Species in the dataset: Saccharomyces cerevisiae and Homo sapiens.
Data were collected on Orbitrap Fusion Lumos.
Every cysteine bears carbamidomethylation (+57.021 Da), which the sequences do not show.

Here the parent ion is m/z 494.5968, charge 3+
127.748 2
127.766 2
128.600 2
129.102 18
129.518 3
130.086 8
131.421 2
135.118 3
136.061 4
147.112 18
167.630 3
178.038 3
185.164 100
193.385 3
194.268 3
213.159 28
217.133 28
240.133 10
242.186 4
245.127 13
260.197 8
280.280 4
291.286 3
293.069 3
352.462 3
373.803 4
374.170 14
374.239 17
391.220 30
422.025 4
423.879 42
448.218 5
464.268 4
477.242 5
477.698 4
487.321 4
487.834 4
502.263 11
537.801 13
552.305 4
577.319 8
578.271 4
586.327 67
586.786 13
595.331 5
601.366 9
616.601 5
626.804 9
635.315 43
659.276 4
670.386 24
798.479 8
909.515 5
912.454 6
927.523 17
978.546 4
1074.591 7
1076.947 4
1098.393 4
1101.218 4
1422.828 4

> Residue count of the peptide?
It has 12 residues.

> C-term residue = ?
The residue is lysine (K).

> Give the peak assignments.
147.11 → y1
260.20 → y2
374.24 → y3
487.32 → y4
601.37 → y5
586.79 → y9²⁺
635.32 → y10²⁺
423.88 → y10³⁺
213.16 → b2
586.33 → b5
129.10 → y1-H2O
130.09 → y1-NH3
242.19 → y2-H2O
670.39 → y6-H3PO4
798.48 → y7-H3PO4
927.52 → y8-H3PO4
464.27 → y8-H3PO4²⁺
1074.59 → y9-H3PO4
537.80 → y9-H3PO4²⁺
578.27 → y9-NH3²⁺
626.80 → y10-NH3²⁺
185.16 → a2
217.13 → int. PF-CO
245.13 → int. PF
374.17 → int. PFE
502.26 → int. PFEK

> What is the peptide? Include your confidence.
LVPFEKS[+79.9663]NINLK
P(correct): 99%